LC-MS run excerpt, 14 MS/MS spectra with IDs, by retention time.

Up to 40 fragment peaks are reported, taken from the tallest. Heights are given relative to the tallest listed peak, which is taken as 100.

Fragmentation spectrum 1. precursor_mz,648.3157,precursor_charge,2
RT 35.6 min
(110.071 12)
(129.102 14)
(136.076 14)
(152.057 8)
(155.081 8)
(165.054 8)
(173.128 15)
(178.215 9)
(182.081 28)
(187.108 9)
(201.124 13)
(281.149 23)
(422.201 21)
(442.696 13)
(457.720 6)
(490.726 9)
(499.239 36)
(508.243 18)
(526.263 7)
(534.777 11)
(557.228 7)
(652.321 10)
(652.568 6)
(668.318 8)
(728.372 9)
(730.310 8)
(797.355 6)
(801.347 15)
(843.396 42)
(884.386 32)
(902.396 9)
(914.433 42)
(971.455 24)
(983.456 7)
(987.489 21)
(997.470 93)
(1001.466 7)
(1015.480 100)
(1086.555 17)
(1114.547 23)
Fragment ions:
182.081 → y1
281.149 → y2
201.124 → b2
728.372 → b6
843.396 → b7
422.201 → b7++
914.433 → b8
457.720 → b8++
1015.480 → b9
508.243 → b9++
1114.547 → b10
997.470 → b9-H2O
499.239 → b9-H2O++
173.128 → a2
987.489 → a9
1086.555 → a10
136.076 → Y immonium
Candidate sequences:
1. ISERNQDATVY (confidence 99%)

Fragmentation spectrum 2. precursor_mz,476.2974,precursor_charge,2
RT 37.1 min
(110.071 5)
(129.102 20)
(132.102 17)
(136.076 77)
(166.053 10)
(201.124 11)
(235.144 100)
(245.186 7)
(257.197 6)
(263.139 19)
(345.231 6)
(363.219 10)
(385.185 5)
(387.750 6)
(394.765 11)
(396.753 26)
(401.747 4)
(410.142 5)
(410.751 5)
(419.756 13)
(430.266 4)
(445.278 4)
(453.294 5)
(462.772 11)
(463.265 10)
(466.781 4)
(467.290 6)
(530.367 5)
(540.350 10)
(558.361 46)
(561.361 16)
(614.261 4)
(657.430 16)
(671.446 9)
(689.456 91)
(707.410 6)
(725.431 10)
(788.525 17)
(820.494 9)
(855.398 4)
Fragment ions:
132.102 → y1
245.186 → y2
561.361 → y5
689.456 → y6
345.231 → y6++
788.525 → y7
394.765 → y7++
263.139 → b2
707.410 → b6
820.494 → b7
410.751 → b7++
671.446 → y6-H2O
401.747 → b7-H2O++
235.144 → a2
467.290 → precursor-H2O++
201.124 → internal SL
257.197 → internal KK
430.266 → internal KTSL
445.278 → internal KKTS
136.076 → Y immonium
Candidate sequences:
1. YVKKTSLL (confidence 99%)

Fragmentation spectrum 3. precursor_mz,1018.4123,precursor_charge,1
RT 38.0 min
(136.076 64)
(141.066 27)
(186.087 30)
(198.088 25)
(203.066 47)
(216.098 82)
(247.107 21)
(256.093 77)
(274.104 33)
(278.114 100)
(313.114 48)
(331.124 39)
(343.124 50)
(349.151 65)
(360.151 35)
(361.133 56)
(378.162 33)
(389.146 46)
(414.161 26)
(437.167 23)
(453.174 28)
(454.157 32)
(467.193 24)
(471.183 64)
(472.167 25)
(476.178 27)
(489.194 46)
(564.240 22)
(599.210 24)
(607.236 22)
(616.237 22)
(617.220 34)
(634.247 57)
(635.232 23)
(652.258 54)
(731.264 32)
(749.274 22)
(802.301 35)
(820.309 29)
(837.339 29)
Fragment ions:
274.104 → b3
361.133 → b4
489.194 → b5
652.258 → b6
837.339 → b8
349.151 → y3-H2O
343.124 → b4-H2O
471.183 → b5-H2O
472.167 → b5-NH3
634.247 → b6-H2O
635.232 → b6-NH3
749.274 → b7-NH3
820.309 → b8-NH3
313.114 → internal DSQ-H2O
331.124 → internal DSQ
136.076 → Y immonium
Candidate sequences:
1. GTDSQYNAY (confidence 99%)

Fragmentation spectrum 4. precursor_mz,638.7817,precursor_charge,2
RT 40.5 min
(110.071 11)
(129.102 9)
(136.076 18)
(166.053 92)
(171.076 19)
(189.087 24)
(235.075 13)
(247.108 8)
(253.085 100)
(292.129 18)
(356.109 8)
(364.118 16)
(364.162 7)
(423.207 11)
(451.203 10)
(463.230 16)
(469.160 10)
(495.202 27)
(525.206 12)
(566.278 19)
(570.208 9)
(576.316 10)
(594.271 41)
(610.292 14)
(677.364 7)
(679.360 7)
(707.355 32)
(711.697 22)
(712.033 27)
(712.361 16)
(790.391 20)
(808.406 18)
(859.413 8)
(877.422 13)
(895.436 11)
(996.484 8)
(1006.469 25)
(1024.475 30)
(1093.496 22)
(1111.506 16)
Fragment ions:
166.053 → y1
253.085 → y2
469.160 → y4
570.208 → y5
495.202 → b4
594.271 → b5
707.355 → b6
808.406 → b7
895.436 → b8
1024.475 → b9
1111.506 → b10
189.087 → y2-CH4SO
235.075 → y2-H2O
364.118 → y3-H2O
451.203 → y8-H2O++
790.391 → b7-H2O
877.422 → b8-H2O
1006.469 → b9-H2O
1093.496 → b10-H2O
566.278 → a5
679.360 → a6
996.484 → a9
364.162 → internal PEH
463.230 → internal PEHV
576.316 → internal PEHVL
677.364 → internal PEHVLT
110.071 → H immonium
Candidate sequences:
1. MPEHVLTSESM(ox) (confidence 99%)

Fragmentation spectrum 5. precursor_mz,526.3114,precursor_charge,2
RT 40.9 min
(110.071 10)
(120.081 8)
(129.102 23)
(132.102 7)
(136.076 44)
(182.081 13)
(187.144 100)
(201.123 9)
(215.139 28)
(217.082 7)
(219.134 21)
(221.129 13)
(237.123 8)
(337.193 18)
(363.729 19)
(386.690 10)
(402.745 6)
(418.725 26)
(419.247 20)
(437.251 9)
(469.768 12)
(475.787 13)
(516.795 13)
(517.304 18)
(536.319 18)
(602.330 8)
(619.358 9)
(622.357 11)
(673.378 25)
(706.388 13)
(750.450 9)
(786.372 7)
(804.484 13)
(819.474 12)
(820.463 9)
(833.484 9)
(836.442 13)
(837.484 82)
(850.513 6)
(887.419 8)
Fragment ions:
132.102 → y1
219.134 → y2
622.357 → y5
750.450 → y6
837.484 → y7
419.247 → y7++
475.787 → y8++
215.139 → b2
833.484 → b7
201.123 → y2-H2O
819.474 → y7-H2O
820.463 → y7-NH3
187.144 → a2
517.304 → precursor-H2O++
120.081 → F immonium
Candidate sequences:
1. TLSKKFQSL (confidence 99%)

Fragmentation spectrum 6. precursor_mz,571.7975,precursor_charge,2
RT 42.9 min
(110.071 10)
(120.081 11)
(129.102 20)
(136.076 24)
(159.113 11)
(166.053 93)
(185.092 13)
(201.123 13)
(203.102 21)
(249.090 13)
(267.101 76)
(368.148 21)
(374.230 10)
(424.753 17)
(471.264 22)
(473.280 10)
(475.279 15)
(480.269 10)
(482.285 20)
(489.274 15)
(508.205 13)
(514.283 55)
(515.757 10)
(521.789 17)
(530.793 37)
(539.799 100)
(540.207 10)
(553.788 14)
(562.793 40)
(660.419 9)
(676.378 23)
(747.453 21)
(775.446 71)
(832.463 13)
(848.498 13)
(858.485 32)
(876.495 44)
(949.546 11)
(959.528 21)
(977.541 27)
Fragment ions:
166.053 → y1
267.101 → y2
368.148 → y3
514.283 → y8++
676.378 → b5
775.446 → b6
876.495 → b7
977.541 → b8
489.274 → b8++
203.102 → y2-CH4SO
249.090 → y2-H2O
482.285 → y8-CH4SO++
858.485 → b7-H2O
959.528 → b8-H2O
480.269 → b8-H2O++
201.123 → a2
747.453 → a6
848.498 → a7
949.546 → a8
539.799 → precursor-CH4SO++
562.793 → precursor-H2O++
136.076 → Y immonium
Candidate sequences:
1. DLRKYVTTM(ox) (confidence 99%)

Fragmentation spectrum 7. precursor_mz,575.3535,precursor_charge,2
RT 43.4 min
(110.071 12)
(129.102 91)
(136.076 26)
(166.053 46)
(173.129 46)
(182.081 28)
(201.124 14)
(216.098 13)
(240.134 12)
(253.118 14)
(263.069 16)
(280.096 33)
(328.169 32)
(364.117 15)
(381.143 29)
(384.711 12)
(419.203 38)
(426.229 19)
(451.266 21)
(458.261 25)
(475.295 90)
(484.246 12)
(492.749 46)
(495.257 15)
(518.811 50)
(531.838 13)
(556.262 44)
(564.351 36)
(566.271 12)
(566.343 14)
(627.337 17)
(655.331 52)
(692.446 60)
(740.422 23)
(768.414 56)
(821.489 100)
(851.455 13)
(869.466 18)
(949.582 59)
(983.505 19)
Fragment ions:
451.266 → y3
564.351 → y4
692.446 → y5
821.489 → y6
949.582 → y7
475.295 → y7++
531.838 → y8++
201.124 → b2
458.261 → b4
173.129 → a2
566.343 → precursor-H2O++
136.076 → Y immonium
Candidate sequences:
1. SLKEKIYRL (confidence 99%)

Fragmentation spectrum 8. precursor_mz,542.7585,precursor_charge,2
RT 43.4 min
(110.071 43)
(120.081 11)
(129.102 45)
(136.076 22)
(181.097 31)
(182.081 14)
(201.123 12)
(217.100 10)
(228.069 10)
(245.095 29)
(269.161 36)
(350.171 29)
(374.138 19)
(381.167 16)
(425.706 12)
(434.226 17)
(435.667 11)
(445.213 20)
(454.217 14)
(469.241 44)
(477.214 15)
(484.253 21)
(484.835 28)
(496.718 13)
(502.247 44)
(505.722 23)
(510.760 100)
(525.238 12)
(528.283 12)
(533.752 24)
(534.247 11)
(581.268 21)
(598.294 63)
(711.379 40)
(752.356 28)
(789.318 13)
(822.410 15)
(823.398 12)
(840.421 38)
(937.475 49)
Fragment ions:
269.161 → y2
484.253 → y4
598.294 → y5
711.379 → y6
840.421 → y7
937.475 → y8
469.241 → y8++
245.095 → b2
374.138 → b3
477.214 → b8++
581.268 → y5-NH3
822.410 → y7-H2O
823.398 → y7-NH3
181.097 → b2-CH4SO
752.356 → b7-CH4SO
217.100 → a2
510.760 → precursor-CH4SO++
533.752 → precursor-H2O++
534.247 → precursor-NH3++
110.071 → H immonium
Candidate sequences:
1. M(ox)PEINTNHL (confidence 99%)

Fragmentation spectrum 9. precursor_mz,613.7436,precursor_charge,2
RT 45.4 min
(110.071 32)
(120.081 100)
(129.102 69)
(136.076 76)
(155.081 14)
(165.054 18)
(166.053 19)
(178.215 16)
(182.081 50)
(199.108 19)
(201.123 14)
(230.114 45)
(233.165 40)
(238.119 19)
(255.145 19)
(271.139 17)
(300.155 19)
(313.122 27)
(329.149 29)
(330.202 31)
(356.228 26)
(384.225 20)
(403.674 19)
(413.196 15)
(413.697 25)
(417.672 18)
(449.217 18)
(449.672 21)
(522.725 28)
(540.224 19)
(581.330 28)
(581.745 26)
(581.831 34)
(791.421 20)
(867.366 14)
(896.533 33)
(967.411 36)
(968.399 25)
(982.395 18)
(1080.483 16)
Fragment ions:
329.149 → y2
867.366 → y7
982.395 → y8
540.224 → y9++
449.672 → b8++
581.745 → precursor-CH4SO++
110.071 → H immonium
120.081 → F immonium
136.076 → Y immonium
Candidate sequences:
1. M(ox)PDEANSHYF (confidence 90%)

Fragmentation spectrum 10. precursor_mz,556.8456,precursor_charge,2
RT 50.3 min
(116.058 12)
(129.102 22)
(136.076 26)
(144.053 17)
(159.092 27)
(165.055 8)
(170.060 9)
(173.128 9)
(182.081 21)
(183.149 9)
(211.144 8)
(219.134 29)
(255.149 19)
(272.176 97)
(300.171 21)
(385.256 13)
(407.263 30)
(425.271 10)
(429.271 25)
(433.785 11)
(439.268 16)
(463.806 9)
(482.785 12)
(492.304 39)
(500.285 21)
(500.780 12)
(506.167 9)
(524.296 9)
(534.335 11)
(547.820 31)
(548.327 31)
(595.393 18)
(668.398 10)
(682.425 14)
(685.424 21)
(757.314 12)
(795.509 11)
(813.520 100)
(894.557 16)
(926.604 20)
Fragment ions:
219.134 → y2
429.271 → y4
685.424 → y6
813.520 → y7
407.263 → y7++
926.604 → y8
463.806 → y8++
300.171 → b2
894.557 → b7
668.398 → y6-NH3
795.509 → y7-H2O
439.268 → b7-NH3++
482.785 → b8-NH3++
272.176 → a2
548.327 → precursor-NH3++
183.149 → internal PI-CO
211.144 → internal PI
385.256 → internal KQK
159.092 → W immonium
Candidate sequences:
1. WIKQKPISI (confidence 99%)

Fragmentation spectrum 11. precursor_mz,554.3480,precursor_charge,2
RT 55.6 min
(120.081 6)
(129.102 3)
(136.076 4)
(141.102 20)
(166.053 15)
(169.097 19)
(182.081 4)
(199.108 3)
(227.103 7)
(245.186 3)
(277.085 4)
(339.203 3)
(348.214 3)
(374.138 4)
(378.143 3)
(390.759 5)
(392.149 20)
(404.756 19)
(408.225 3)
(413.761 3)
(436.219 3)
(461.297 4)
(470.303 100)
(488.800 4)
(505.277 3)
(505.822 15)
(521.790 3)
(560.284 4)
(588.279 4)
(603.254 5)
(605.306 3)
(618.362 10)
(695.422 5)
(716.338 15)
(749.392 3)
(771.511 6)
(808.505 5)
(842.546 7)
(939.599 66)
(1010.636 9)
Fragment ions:
245.186 → y2
771.511 → y6
842.546 → y7
939.599 → y8
470.303 → y8++
1010.636 → y9
505.822 → y9++
169.097 → b2
488.800 → b9++
461.297 → y8-H2O++
141.102 → a2
695.422 → internal PAIRKE
Candidate sequences:
1. PAPAIRKEIL (confidence 99%)

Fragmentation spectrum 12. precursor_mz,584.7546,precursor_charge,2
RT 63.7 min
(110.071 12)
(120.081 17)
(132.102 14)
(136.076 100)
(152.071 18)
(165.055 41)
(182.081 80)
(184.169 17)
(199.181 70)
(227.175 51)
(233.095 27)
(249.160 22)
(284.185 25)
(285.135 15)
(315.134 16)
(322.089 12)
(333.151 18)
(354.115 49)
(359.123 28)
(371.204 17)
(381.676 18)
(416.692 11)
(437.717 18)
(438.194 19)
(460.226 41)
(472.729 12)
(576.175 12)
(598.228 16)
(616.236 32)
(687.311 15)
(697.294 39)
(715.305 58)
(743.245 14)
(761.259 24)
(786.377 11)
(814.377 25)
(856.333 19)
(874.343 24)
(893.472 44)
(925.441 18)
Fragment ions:
182.081 → y1
576.175 → b5
761.259 → b7
874.343 → b8
743.245 → b7-H2O
856.333 → b8-H2O
136.076 → Y immonium
Candidate sequences:
1. DTDDEGQLLY (confidence 90%)

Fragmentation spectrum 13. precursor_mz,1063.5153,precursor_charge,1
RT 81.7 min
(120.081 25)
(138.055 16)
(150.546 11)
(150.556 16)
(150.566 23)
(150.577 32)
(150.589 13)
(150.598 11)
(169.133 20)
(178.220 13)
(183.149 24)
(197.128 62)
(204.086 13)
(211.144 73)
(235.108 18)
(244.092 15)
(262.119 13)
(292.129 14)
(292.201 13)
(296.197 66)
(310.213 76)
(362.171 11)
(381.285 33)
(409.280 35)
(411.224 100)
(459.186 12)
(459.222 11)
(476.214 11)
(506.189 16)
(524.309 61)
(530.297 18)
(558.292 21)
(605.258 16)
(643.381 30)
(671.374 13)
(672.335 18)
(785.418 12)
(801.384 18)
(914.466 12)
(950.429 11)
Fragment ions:
950.429 → y8
211.144 → b2
310.213 → b3
409.280 → b4
524.309 → b5
671.374 → b6
785.418 → b7
914.466 → b8
183.149 → a2
381.285 → a4
643.381 → a6
296.197 → internal PVV
362.171 → internal VDF
411.224 → internal PVVD
476.214 → internal VDFN
506.189 → internal DFNE
558.292 → internal PVVDF
672.335 → internal PVVDFN
120.081 → F immonium
Candidate sequences:
1. LPVVDFNEM (confidence 99%)

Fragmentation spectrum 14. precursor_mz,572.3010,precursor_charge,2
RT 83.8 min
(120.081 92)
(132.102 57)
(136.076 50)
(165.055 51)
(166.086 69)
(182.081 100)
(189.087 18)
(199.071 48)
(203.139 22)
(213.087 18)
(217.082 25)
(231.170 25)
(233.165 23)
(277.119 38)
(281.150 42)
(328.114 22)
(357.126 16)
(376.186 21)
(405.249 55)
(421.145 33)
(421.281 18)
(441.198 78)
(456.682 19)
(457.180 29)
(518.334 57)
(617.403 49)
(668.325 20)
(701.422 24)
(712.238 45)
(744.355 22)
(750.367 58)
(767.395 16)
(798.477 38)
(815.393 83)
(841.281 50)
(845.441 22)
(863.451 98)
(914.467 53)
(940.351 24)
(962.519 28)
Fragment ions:
182.081 → y1
281.150 → y2
701.422 → y6
798.477 → y7
217.082 → b2
750.367 → b7
863.451 → b8
962.519 → b9
199.071 → b2-H2O
328.114 → b3-H2O
845.441 → b8-H2O
189.087 → a2
405.249 → internal PPPL
421.281 → internal PPLL
518.334 → internal PPPLL
617.403 → internal PPPLLV
136.076 → Y immonium
Candidate sequences:
1. DTEPPPLLVY (confidence 99%)

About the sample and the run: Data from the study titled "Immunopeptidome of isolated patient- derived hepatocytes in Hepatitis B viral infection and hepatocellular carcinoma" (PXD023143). The specimen is from Homo sapiens. The study maps HLA class I peptides presented by primary hepatocytes isolated from liver tissue of patients with HBV infection and/or hepatocellular carcinoma, to find HBV-derived and tumour-associated antigen peptides for immunotherapy. Hepatocytes from tumour-free and tumour tissues were isolated without perfusion, HLA-I complexes were immunoprecipitated, and the eluted peptides were identified by LC-MS/MS. Conditions of this sample: extract: HLA-I bound peptides (immunoprecipitation). Keep in mind that nobody digested this sample with a protease before measuring it. Acquisition: HCD on Orbitrap Fusion Lumos.